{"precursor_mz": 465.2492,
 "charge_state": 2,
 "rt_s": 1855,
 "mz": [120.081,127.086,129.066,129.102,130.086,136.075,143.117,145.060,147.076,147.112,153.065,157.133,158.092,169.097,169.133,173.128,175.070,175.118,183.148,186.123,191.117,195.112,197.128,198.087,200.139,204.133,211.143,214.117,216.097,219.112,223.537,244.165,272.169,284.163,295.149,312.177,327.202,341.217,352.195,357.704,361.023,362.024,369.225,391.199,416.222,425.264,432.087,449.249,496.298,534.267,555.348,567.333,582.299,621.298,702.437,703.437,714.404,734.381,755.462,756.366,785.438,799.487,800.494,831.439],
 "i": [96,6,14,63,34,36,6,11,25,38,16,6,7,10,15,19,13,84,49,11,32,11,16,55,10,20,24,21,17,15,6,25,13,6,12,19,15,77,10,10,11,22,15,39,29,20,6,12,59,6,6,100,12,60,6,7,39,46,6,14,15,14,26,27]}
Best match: GSAFAALHR (confident, 99%)
Theoretical neutral mass: 928.4879 Da
Mass error: -4.4 ppm
Explained intensity: 35%
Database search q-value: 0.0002
Identified fragments: 567.333 = y5 | 120.081 = imm. F | 175.118 = y1 | 496.298 = y4 | 198.087 = b3-H2O | 714.404 = y6 | 425.264 = y3 | 312.177 = y2 | 216.097 = b3 | 785.438 = y7 | 295.149 = y2-NH3 | 145.060 = b2 | 357.704 = y6(2+) | 158.092 = y1-NH3

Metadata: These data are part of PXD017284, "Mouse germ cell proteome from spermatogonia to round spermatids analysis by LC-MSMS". The sample derives from Mus musculus. Lysis in urea/thiourea/SDS buffer, DTT reduction, IAM alkylation, trypsin digestion; high-pH reversed-phase fractionation into five fractions; Ultimate 3000 nanoLC with Q Exactive HF data-dependent MS/MS. The peptides come from proteins digested with trypsin. The spectra come from Q Exactive HF, and fragmentation was by HCD.